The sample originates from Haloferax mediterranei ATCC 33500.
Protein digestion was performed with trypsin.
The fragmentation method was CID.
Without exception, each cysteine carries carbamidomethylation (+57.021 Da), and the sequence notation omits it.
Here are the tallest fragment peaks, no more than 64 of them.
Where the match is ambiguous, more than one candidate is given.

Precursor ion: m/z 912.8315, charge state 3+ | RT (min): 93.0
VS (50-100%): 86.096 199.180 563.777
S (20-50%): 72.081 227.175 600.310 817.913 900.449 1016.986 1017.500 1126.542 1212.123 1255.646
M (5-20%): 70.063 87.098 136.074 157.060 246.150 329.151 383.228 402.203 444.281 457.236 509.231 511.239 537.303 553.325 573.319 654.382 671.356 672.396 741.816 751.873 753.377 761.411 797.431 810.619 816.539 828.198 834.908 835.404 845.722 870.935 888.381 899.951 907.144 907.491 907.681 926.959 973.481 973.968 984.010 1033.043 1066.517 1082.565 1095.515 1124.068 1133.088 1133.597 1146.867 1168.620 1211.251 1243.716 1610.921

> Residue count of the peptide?
25 residues.

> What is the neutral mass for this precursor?
Neutral mass = 3 × (m/z − 1.00728) = 2735.473 Da.

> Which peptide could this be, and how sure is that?
LLSSATVVLLAYHEIPEQTAPEQAR, probability 99%

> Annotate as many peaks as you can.
600.310 = y5 | 671.356 = y6 | 900.449 = y8 | 1126.542 = y10 | 563.777 = y10++ | 753.377 = y13++ | 834.908 = y14++ | 926.959 = y16++ | 1033.043 = y18++ | 1082.565 = y19++ | 1133.088 = y20++ | 1168.620 = y21++ | 1212.123 = y22++ | 1255.646 = y23++ | 227.175 = b2 | 573.319 = b6 | 672.396 = b7 | 1610.921 = b15 | 383.228 = b4-H2O | 654.382 = b7-H2O | 199.180 = a2 | 907.144 = p-NH3+++ | 70.063 = immonium P | 72.081 = immonium V | 86.096 = immonium L/I | 136.074 = immonium Y | 87.098 = immonium L/I iso1 | 835.404 = y14++ iso1 | 1133.597 = y20++ iso1

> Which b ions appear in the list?
b2, b6, b7 and b15.

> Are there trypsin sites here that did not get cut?
There are none.